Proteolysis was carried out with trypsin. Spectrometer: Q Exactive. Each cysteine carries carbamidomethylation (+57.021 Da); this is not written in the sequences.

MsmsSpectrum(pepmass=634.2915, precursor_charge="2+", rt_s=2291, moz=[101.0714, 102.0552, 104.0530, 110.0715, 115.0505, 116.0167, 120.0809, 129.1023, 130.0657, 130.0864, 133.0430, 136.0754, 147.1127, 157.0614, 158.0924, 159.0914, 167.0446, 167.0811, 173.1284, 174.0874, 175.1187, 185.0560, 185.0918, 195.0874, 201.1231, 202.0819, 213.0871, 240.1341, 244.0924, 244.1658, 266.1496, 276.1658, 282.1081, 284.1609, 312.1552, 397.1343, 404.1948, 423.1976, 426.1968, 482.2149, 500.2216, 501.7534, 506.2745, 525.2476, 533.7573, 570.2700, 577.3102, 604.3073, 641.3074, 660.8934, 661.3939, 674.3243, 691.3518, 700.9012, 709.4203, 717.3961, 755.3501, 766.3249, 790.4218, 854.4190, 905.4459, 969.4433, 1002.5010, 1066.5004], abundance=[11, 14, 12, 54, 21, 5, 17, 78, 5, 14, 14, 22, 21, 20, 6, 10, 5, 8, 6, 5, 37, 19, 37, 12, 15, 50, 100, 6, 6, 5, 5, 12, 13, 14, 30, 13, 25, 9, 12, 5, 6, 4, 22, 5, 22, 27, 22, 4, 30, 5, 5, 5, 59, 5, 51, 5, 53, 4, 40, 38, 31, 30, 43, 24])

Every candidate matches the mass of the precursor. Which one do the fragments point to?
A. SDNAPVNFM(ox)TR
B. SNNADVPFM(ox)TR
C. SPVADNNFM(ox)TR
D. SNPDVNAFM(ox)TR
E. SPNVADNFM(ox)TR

Answer: D
Ion matches (b and y): 4 for A, 7 for B, 6 for C, 11 for D and 6 for E.

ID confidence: confident, 99%
Assigned peaks: 175.1187 y1 +R, 276.1658 y2 +T, 423.1976 y3 +M(ox), 570.2700 y4 +F, 641.3074 y5 +A, 755.3501 y6 +N, 854.4190 y7 +V, 969.4433 y8 +D, 1066.5004 y9 +P, 533.7573 y9^2, 202.0819 b2 +SN, 158.0924 y1-17, 506.2745 y4-64, 577.3102 y5-64, 312.1552 y5-18^2, 691.3518 y6-64, 790.4218 y7-64, 905.4459 y8-64, 1002.5010 y9-64, 501.7534 y9-64^2, 185.0560 b2-17, 282.1081 b3-17, 397.1343 b4-17, 174.0874 a2, 426.1968 int. NPDV, 104.0530 immonium M, 120.0809 immonium F